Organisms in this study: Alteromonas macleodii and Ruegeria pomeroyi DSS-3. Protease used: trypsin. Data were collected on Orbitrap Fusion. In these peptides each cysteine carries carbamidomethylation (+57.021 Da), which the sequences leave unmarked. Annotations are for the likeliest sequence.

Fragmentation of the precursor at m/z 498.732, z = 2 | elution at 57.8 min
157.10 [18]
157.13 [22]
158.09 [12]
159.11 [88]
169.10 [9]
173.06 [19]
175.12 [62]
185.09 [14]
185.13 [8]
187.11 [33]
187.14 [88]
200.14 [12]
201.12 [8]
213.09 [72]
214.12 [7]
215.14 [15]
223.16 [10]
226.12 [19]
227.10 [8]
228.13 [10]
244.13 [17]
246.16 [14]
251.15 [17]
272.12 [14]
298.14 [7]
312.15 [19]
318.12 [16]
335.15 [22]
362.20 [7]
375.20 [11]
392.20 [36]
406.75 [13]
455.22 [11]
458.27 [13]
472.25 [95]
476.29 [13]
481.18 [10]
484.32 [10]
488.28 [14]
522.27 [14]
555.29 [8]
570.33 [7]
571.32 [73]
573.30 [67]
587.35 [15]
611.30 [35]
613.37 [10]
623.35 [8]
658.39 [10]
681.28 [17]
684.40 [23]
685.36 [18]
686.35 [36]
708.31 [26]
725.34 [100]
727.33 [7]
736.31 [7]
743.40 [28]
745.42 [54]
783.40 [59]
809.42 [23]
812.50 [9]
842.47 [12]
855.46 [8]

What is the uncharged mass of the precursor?
Take the m/z, subtract 1.00728, multiply what remains by 2, and you get 995.449 Da.

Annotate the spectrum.
175.12 y1, 335.15 y2, 611.30 y4, 725.34 y5, 173.06 b2, 272.12 b3, 158.09 y1-NH3, 318.12 y2-NH3, 481.18 y3-NH3, 708.31 y5-NH3, 244.13 a3

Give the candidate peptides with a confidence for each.
* DGVNLYCR | 0.99

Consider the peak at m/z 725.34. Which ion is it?
The ion at m/z 725.34 is y5, corresponding to the last 5 residues (NLYCR), charge 1+.